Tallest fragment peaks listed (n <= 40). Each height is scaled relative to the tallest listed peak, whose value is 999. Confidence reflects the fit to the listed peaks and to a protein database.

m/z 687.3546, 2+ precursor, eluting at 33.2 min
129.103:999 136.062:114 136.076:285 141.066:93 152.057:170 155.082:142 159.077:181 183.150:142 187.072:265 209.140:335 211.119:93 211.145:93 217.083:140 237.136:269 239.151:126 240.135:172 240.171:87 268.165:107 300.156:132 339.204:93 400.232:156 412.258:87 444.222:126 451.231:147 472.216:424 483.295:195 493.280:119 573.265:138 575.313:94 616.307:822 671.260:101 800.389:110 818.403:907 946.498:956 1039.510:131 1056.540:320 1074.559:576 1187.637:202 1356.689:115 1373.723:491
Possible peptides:
1) GEIQKENSREAL [0.90]
Mass error: -0.0 ppm
Intensity explained: 38%
Cleavages seen: 5 of 11
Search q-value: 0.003
Protein match: Na(+)/H(+) exchange regulatory cofactor NHE-RF1 (NHERF1, O14745)
Location: 262-273
Neutral mass: 1372.695 Da
Peak annotations: 575.313 is y_5, 818.403 is y_7, 946.498 is y_8, 1074.559 is y_9, 1187.637 is y_10, 187.072 is b_2, 300.156 is b_3, 800.389 is y_7-18, 1056.540 is y_9-18, 159.077 is a_2, 444.222 is internal SREA

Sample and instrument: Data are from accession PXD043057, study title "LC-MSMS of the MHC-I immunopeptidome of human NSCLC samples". The biological material was derived from Homo sapiens. Experimental condition: material: lung tumor tissue; clinical group: non-small cell lung carcinoma; extract: MHC class I immunoprecipitation (W6/32), eluted peptides. Undigested sample; no protease applied. The instrument used was orbitrap.